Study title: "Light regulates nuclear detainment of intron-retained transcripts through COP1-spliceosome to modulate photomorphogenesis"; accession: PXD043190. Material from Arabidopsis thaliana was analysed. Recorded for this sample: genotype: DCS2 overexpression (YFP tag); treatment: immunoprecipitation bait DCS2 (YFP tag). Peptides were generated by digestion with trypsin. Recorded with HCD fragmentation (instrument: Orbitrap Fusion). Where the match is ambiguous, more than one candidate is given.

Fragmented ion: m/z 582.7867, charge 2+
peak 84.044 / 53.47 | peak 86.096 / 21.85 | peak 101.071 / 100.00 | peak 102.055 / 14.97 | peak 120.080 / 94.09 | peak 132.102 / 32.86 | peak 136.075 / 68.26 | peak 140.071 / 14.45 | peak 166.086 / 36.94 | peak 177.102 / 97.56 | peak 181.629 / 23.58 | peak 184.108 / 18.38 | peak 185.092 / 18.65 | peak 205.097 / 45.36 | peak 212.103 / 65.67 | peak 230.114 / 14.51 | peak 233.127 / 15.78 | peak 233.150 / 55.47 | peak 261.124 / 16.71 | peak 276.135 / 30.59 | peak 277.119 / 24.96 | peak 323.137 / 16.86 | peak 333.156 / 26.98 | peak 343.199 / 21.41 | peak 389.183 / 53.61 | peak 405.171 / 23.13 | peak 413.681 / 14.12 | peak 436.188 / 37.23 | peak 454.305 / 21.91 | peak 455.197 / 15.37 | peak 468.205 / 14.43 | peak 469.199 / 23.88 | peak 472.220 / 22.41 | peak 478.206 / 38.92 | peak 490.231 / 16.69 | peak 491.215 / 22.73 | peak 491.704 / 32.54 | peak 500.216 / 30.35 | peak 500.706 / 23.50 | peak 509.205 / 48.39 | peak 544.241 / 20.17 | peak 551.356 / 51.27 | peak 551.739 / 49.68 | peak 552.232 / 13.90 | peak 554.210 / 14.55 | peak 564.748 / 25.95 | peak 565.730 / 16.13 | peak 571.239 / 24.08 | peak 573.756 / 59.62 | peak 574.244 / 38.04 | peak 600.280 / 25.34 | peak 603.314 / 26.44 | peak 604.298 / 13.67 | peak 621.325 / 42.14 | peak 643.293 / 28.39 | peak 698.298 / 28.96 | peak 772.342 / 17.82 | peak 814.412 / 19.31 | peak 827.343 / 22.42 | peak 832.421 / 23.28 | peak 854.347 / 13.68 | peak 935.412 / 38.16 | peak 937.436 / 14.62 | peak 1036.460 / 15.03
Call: GFQPNPYQTL [secure, 99%]
Modifications: none
Precursor error: -2.0 ppm
Intensity explained: 43%
Bond coverage: 5 of 9
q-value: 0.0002
Measured neutral mass: 1163.559 Da
Cleavage: one end was not made by the enzyme
Order not fixed by the main ion series: G1-F2, P4-N5, P6-Q8
Peak identities:
  101.071 Imm-Q
  177.102 a2
  120.080 Imm-F
  136.075 Imm-Y
  233.150 y2
  389.183 internal PYQ
  84.044 Imm-Q-NH3
  205.097 b2
  621.325 y5
  132.102 y1
  333.156 b3
  603.314 y5-H2O
  600.280 internal PNPYQ
  832.421 y7
  472.220 internal PNPY
  86.096 Imm-L/I
  343.199 y3-H2O
  814.412 y7-H2O
  490.231 internal PYQT
  604.298 y5-NH3